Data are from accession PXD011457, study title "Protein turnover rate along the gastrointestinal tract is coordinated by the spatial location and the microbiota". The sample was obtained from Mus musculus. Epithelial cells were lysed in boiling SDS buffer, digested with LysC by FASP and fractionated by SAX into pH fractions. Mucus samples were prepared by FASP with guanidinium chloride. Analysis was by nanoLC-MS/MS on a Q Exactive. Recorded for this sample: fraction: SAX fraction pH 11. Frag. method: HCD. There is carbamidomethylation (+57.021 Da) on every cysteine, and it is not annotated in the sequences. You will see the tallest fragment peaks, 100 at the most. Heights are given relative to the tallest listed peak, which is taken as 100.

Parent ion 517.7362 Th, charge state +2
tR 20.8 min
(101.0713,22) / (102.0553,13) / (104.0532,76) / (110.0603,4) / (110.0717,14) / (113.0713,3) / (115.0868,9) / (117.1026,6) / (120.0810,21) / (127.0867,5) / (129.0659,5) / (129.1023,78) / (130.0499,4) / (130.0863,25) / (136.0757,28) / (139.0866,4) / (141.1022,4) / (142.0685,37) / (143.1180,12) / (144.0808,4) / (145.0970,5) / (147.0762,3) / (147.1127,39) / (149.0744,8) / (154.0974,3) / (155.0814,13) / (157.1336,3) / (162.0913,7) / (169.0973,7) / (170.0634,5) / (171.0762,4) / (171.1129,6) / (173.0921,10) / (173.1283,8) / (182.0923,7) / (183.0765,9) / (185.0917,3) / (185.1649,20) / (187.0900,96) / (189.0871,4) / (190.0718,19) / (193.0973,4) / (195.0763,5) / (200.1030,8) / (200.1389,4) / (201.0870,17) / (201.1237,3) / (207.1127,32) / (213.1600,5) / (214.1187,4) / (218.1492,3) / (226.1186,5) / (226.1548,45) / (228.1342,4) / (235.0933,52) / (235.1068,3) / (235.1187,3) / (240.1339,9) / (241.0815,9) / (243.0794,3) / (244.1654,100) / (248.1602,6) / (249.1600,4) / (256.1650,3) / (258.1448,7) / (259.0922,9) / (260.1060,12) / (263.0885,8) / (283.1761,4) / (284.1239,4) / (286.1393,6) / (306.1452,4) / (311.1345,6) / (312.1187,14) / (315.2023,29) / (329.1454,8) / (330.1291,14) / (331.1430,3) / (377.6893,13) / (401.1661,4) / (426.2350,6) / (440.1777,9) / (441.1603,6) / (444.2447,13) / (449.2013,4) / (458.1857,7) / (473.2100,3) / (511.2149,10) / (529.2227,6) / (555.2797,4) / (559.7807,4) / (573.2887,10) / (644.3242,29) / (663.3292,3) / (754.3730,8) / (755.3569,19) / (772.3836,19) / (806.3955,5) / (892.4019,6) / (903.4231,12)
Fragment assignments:
101.07,imm. Q
102.06,imm. E
104.05,imm. M
129.10,y_1-18
130.09,y_1-17
147.11,y_1
226.15,y_2-18
235.09,a_2
244.17,y_2
263.09,b_2
311.13,internal QAE-18
312.12,internal AEE-18
315.20,y_3
329.15,internal QAE
330.13,internal AEE
331.14,internal MQA
377.69,y_7-18(2+)
401.17,internal AEEA
426.24,y_4-18
444.24,y_4
458.19,internal QAEE
555.28,y_5-18
573.29,y_5
644.32,y_6
754.37,y_7-18
755.36,y_7-17
772.38,y_7
903.42,y_8
Sequences that fit:
#1 MMQAEEAPK	99%
PTMs: none; Elemental formula: C42H71N11O15S2; Theoretical neutral mass: 1033.4573 Da; Precursor error: +0.6 ppm; Protein match: Calcium-transporting ATPase type 2C member 1 (Atp2c1, Q80XR2); Protein's organism: Mus musculus; Order taken from the database: none